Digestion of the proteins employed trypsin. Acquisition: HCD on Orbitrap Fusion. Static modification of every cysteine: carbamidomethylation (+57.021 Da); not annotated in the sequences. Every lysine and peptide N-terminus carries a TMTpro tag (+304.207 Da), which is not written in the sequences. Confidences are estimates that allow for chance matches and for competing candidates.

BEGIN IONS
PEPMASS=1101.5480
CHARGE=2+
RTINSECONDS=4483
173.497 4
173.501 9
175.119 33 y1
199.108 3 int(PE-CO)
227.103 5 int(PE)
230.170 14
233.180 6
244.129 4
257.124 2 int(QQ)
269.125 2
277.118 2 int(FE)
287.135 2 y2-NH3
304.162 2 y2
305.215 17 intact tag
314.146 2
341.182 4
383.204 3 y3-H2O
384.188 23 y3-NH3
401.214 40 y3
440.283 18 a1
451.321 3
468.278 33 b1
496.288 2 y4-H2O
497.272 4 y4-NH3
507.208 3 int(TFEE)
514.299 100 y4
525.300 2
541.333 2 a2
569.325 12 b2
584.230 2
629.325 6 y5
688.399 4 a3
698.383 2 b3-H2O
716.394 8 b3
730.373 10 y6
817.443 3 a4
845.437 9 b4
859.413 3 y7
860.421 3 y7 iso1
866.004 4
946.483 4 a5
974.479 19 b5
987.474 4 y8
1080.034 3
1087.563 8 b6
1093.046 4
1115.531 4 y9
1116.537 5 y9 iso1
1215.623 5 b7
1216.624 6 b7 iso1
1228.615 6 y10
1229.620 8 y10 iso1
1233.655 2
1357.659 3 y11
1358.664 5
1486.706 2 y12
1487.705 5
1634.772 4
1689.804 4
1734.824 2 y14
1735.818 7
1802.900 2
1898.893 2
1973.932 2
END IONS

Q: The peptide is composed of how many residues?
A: It has 15 residues.

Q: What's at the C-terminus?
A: R = arginine.

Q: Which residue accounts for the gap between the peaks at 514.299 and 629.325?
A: The observed gap, 115.026, agrees with the residue mass of aspartate (D), 115.027.

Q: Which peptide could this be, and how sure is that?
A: YTFEEIQQETDIPER - near certain, 99%

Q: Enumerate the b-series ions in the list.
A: b1, b2, b3, b4, b5, b6 and b7.

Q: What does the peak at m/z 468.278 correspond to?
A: It is b1 at m/z 468.278: the first residue (Y), charge 1+.

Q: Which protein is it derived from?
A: Cullin-3 (Cul3, B5DF89), residues 611 to 625.

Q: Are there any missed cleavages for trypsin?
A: No, none.